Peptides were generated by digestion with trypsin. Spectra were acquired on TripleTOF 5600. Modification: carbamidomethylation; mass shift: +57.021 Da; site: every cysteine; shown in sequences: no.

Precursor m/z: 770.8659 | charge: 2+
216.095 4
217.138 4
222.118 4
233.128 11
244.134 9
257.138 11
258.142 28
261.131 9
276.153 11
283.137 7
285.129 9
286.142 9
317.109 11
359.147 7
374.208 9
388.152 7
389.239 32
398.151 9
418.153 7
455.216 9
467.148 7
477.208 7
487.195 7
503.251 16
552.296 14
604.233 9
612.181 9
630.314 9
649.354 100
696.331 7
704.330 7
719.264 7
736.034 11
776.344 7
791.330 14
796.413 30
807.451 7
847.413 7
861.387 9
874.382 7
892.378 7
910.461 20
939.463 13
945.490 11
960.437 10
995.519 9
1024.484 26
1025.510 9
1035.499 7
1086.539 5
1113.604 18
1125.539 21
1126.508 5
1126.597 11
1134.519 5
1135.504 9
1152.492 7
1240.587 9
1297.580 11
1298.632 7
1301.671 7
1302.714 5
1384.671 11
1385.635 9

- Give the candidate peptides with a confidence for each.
  - VGSGDTNNFPYLEK (confidence 0.99)

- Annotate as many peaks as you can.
  244.13 b3 | 258.14 y2-H2O | 276.15 y2 | 283.14 b4-H2O | 317.11 int(GSGD) | 374.21 int(PYL) | 389.24 y3 | 477.21 int(TNNF) | 503.25 int(PYLE) | 552.30 y4 | 649.35 y5 | 796.41 y6 | 874.38 b9-H2O | 892.38 b9 | 910.46 y7 | 1125.54 y9 | 1152.49 b11 | 1240.59 y10

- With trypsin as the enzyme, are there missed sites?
  It has none.

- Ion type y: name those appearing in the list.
  y2, y3, y4, y5, y6, y7, y9 and y10.